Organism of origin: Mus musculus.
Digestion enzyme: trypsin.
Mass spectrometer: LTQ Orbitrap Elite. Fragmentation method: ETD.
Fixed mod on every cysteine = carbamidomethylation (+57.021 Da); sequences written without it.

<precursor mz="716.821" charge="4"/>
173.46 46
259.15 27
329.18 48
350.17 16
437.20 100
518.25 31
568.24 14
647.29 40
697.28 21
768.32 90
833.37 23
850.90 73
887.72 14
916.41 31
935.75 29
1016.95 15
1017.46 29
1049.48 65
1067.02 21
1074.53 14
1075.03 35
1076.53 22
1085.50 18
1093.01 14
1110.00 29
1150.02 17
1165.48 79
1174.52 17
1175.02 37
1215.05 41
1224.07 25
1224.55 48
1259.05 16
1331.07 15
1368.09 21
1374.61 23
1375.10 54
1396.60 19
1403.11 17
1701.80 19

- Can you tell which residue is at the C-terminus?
  That is lysine (K).

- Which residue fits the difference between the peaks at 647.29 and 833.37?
  Gap of 186.08 observed, consistent with residue mass 186.08 for tryptophan (W).

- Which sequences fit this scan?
  1. TSGSSMEADPNARPEEEARWEVCQK 0.99

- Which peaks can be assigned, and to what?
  [(437.20, "c5"), (768.32, "c8"), (1165.48, "c12"), (850.90, "z13^2"), (1049.48, "z17^2"), (1215.05, "z20^2"), (647.29, "z5"), (1175.02, "c21^2 iso1"), (518.25, "z4"), (916.41, "z24^3"), (1017.46, "c19^2 iso1"), (1110.00, "c20^2"), (259.15, "z2"), (1224.07, "c22^2"), (833.37, "z6"), (1076.53, "y8"), (697.28, "c7"), (1368.09, "c24^2"), (1701.80, "z13+1"), (1174.52, "c21^2"), (350.17, "c4"), (1016.95, "c19^2"), (568.24, "c6")]

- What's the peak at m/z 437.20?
  The m/z 437.20 peak is c5, meaning the first 5 residues (TSGSS), charge 1+.